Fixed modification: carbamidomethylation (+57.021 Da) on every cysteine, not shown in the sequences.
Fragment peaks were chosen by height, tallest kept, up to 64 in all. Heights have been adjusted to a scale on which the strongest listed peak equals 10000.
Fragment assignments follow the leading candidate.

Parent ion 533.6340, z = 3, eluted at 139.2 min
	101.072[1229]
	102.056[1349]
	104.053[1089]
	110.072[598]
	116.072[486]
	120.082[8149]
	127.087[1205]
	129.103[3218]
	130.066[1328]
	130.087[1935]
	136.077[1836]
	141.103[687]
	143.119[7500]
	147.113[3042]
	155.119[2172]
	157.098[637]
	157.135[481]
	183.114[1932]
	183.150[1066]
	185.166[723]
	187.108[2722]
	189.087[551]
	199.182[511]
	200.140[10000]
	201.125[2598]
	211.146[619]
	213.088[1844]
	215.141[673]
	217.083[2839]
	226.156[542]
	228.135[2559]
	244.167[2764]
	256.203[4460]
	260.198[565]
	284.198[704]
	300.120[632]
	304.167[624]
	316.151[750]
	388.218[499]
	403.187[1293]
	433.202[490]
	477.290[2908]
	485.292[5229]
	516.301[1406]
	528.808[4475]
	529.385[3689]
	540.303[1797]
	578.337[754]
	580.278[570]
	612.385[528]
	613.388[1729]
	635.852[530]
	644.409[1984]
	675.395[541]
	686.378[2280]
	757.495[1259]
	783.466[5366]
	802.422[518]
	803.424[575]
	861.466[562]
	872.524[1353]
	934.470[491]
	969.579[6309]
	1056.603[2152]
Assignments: y1 147.11, y2 260.20, y4 529.39, y5 644.41, y6 757.50, y7 872.52, y8 969.58, y8(2+) 485.29, y9 1056.60, y9(2+) 528.81, y10(2+) 578.34, y11(2+) 635.85, y12(2+) 686.38, b2 228.14, y1-H2O 129.10, y1-NH3 130.09, a2 200.14, int. SPD 300.12, int. TDV 316.15, int. TDVS 403.19
Match: NLTDVSPDLDIRLK (prob. 99%)
Mods: none; Elemental formula: C69H119N19O24; Monoisotopic mass: 1597.8675 Da; Precursor mass error: +7.9 ppm; Source protein: Nesprin-2 (SYNE2, Q8WXH0); Precursor neutral mass: 1597.880 Da

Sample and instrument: The sample comes from Homo sapiens. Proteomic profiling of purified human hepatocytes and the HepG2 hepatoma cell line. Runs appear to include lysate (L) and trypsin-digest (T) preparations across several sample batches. Sample conditions: method: Q Exactive, LC-MS/MS. For digestion, trypsin was used. These are HCD spectra.